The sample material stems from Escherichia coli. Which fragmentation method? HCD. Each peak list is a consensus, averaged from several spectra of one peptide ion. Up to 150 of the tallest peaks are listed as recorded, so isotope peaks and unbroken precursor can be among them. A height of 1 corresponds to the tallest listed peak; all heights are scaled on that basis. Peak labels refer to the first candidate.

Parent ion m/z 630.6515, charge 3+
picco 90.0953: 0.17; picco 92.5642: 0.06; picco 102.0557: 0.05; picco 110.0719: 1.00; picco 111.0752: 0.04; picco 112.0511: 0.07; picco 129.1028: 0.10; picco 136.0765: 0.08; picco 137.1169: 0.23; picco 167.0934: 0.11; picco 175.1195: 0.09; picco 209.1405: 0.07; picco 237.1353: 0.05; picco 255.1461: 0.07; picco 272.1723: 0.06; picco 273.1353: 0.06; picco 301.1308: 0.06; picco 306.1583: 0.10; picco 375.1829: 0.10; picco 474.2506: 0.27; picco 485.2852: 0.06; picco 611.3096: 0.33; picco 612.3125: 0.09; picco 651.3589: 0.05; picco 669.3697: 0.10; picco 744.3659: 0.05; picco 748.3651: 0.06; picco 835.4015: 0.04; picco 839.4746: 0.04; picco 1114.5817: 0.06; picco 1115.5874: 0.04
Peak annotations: 102.06 = imm(E) | 110.07 = imm(H) | 111.08 = imm(H) 13C | 175.12 = y1 | 209.14 = int. HV-CO | 237.14 = int. HV | 255.15 = y2-NH3 | 272.17 = y2 | 306.16 = y5++ | 375.18 = y3 | 474.25 = y4 | 485.29 = b4 | 611.31 = y5 | 612.31 = y5 13C | 651.36 = b6-H2O | 669.37 = b6 | 748.37 = y6 | 835.40 = y7 | 839.47 = b8
What it could be:
* QRLSPSLGESSHHVCPR, 99%
Modifications: none; Chemical formula: C78H128N28O25S; Monoisotopic mass: 1888.9326 Da; Matched intensity: 71%; Backbone bonds with an ion: 10 of 16; Species: Escherichia coli